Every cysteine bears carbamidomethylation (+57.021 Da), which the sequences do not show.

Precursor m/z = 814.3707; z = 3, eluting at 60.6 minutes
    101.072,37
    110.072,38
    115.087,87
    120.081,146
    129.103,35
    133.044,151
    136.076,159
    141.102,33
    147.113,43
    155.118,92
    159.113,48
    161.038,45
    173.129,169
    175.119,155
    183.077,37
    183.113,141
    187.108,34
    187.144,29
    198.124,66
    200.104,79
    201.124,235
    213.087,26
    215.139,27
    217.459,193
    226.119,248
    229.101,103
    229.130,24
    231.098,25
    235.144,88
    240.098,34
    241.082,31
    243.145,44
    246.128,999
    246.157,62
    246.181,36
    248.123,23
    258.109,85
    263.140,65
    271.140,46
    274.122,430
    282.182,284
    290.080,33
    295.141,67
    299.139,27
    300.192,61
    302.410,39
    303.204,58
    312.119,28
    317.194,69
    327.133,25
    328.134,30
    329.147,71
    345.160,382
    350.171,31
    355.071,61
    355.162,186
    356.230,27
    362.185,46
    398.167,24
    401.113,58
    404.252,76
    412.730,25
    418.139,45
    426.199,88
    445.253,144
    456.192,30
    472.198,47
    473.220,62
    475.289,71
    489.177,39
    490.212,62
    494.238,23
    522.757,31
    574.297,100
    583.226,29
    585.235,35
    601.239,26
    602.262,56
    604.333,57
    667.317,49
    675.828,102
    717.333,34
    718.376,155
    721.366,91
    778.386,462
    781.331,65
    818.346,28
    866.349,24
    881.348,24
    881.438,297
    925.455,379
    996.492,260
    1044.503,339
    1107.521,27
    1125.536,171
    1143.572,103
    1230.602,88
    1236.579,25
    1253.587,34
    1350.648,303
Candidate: CLAQECSK(gg)PQEAFGFEQAAR (confident, 99%)
Calculated mass: 2440.0900 Da; Error: +0.1 ppm; Matched intensity: 58%; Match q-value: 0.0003; Source protein: Lysine-specific demethylase 5B (KDM5B, Q9UGL1); Location: 356-375; Neutral mass: 2440.090 Da; Order not fixed by the main ion series: C1-L2, C6-K8
Interpreted peaks: 246.13 a2, 778.39 y7, 274.12 b2, 345.16 b3, 925.46 y8, 1350.65 y12, 996.49 y9, 226.12 PQ internal, 355.16 PQE internal, 1125.54 y10, 175.12 y1, 133.04 a1, 120.08 imm F, 445.25 y4, 675.83 y12²⁺, 574.30 y5, 721.37 y6, 426.20 PQEA internal, 258.11 QE internal, 200.10 AQ internal, 329.15 AQE internal, 317.19 y3, 198.12 PQ-CO internal, 246.16 y2, 490.21 CSK(gg) internal, 473.22 b4, 602.26 b5, 667.32 y12-NH3²⁺, 472.20 CSK(gg)-H2O internal, 271.14 QAA internal, 418.14 QEC internal, 489.18 AQEC internal, 101.07 imm Q, 585.24 b5-NH3, 1253.59 y11, 240.10 QE-H2O internal, 290.08 EC internal, 456.19 b4-NH3, 1107.52 y10-H2O, 1236.58 y11-NH3, 229.13 y2-NH3

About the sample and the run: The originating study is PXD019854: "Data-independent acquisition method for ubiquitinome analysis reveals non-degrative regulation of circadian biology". The sample was taken from Homo sapiens. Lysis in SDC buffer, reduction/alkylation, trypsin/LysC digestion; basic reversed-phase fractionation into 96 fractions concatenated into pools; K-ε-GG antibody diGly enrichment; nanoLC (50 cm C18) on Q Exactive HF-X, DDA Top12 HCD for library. Conditions of this sample: strain: U2OS; material: cells; treatment: MG132 (proteasome inhibitor); dose: 10 µM; time: 4 h; medium: DMEM with 10% fetal bovine serum; extract: diGly (K-ε-GG) antibody enrichment; fraction: pool P2. Proteolysis: trypsin. Fragmentation by HCD.